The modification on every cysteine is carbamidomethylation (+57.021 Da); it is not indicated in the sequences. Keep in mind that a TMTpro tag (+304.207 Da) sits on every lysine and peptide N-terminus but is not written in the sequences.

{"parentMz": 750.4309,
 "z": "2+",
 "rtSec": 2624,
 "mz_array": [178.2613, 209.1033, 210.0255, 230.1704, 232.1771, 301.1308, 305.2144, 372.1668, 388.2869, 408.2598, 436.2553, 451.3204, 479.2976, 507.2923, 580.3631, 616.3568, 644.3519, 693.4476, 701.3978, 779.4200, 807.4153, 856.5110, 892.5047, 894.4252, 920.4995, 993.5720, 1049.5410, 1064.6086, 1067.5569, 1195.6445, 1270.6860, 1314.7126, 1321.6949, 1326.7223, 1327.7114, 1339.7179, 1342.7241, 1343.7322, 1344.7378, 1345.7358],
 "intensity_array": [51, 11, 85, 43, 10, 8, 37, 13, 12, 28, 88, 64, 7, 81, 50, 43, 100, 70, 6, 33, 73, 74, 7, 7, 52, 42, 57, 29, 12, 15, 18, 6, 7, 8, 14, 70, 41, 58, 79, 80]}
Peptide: MAHYLEK (confidence 0.99)
Mods: only the fixed ones; Mass error: +0.6 ppm; Share of listed intensity explained: 61%; Bond coverage: 6 of 6; Protein: Carnitine O-acetyltransferase (Crat, P47934); Location: 603-609; Observed mass: 1498.847 Da
Ions assigned: int. AH at 209.1033, int. HY at 301.1308, whole tag at 305.2144, int. AHY at 372.1668, a1 at 408.2598, b1 at 436.2553, y1 at 451.3204, a2 at 479.2976, b2 at 507.2923, y2 at 580.3631, a3 at 616.3568, b3 at 644.3519, y3 at 693.4476, a4 at 779.4200, b4 at 807.4153, y4 at 856.5110, a5 at 892.5047, b5 at 920.4995, y5 at 993.5720, b6 at 1049.5410, y6 at 1064.6086

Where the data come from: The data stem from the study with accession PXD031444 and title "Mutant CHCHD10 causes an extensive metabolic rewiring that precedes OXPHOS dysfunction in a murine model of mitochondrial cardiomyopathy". Source species: Mus musculus. Protease used: trypsin. The peptide ions were fragmented by HCD; the mass spectrometer was Orbitrap Fusion Lumos.